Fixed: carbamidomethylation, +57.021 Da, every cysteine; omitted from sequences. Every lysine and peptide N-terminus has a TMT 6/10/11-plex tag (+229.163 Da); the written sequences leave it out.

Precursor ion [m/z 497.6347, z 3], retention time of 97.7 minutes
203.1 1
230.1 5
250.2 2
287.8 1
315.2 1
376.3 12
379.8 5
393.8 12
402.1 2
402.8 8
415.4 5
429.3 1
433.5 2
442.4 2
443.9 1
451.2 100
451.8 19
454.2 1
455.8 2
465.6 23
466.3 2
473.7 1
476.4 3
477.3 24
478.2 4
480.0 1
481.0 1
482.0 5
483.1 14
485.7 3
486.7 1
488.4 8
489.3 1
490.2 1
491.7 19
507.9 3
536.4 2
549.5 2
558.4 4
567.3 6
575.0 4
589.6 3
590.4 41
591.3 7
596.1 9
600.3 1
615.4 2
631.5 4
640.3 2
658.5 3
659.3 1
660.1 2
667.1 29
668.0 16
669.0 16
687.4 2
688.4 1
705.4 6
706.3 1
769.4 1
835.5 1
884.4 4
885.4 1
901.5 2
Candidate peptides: {"LRGTEDITK": "99%"}
Elemental formula: C59[13C]8H117N15[15N]2O20
Share of listed intensity explained: 51%
Bond coverage: 5 of 8
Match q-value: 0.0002
Residues whose order the peaks leave open: R2-E5
Peaks accounted for:
* 376.3 = y1
* 477.3 = y2
* 590.4 = y3
* 705.4 = y4
* 575.0 = y8^2
* 393.8 = b5^2
* 451.2 = b6^2
* 507.9 = b7^2
* 558.4 = b8^2
* 884.4 = b6-NH3
* 491.7 = parent-H2O^3
* 478.2 = y2 isotope
* 591.3 = y3 isotope
* 706.3 = y4 isotope
* 885.4 = b6-NH3 isotope

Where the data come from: Species: Rattus norvegicus. Sample details: strain: Han Wistar (RjHan:WI); time: 12 weeks on diet; diet: CDAA and CSAA animals mixed in one TMT plex. The peptides come from proteins digested with trypsin. Fragmentation was carried out by CID, with Orbitrap Fusion Lumos as the instrument. MS2 resolution: low (0.5 m/z tolerance).